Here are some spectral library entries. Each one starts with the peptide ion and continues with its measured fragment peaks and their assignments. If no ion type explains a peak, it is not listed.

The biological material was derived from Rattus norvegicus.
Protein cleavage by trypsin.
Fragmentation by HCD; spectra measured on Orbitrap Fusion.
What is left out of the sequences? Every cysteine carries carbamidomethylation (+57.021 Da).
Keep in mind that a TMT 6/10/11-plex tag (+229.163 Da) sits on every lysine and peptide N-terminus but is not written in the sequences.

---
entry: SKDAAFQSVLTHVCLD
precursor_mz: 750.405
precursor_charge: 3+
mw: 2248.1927
m_z: [120.080,209.139,211.119,215.139,230.170,237.134,239.114,246.127,260.106,274.122,276.134,338.182,395.247,430.766,466.284,539.819,603.848,638.359,647.364,687.893,696.898,753.440,789.487,794.959,803.964,931.561,1078.629,1206.683,1293.718]
relInt: [15,8,3,3,41,4,7,13,3,3,3,5,37,9,30,30,59,69,100,34,43,22,5,16,7,6,6,4,3]
assignment: ["Imm-F","internal-HV-CO","internal-TH-CO","internal-LT","tag ion","internal-HV","internal-TH","internal-CL-CO","internal-VC","internal-CL","internal-FQ","internal-THV","b_3++","b_4++","b_5++","b_6++","b_7++","b_8-H2O++","b_8++","b_9-H2O++","b_9++","b_10++","b_3","b_11-H2O++","b_11++","b_5","b_6","b_7","b_8"]
Reliability: almost certain, 99%

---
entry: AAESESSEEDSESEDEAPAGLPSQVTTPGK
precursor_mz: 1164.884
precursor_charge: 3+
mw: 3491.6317
m_z: [141.102,157.097,169.097,185.092,189.087,199.071,216.098,217.082,226.118,227.066,230.170,245.077,273.212,295.140,301.207,313.150,315.167,339.203,372.245,376.276,412.219,433.298,501.287,530.350,560.325,570.309,588.318,631.397,689.367,717.362,732.444,786.382,804.391,831.511,873.417,891.425,992.475,1002.454,1020.468,1143.655,1149.512,1264.535]
relInt: [12,6,18,5,5,10,5,14,39,5,37,9,6,18,8,27,5,4,13,23,7,7,22,100,6,5,11,20,9,23,26,6,18,6,9,8,6,5,17,15,8,11]
assignment: ["internal-AP-CO","internal-PS-CO","internal-AP","internal-PS","internal-ES-CO","internal-ES-H2O","internal-SQ","internal-ES","internal-PAG","internal-ED-H2O","tag ion","internal-ED","a_1","internal-PSQ-H2O","b_1","internal-PSQ","internal-SQV","internal-PAGL","b_2","y_1","internal-PSQV","y_2","b_3","y_3","a_4","b_4-H2O","b_4","y_4","a_5","b_5","y_5","b_6-H2O","b_6","y_6","b_7-H2O","b_7","a_8","b_8-H2O","b_8","y_9","b_9","b_10"]
Reliability: almost certain, 99%